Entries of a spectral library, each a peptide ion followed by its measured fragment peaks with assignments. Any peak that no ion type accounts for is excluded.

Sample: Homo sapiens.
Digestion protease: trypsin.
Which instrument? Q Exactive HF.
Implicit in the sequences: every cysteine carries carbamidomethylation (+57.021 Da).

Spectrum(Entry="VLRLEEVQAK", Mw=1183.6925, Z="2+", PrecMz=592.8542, mz=[740.43,129.10,147.11,839.50,130.09,218.15,967.55,101.07,1010.60,329.18,811.50,611.38,346.21,1038.59,445.27,370.72], intensity=[100,98,85,57,56,47,38,36,31,13,13,9,9,8,7,6], assignment=["b6","y1-H2O","y1","b7","y1-NH3","y2","b8","Imm-Q","a9","y3-NH3","a7","b5","y3","b9","y4","b6 2+"])
Reliability: 99%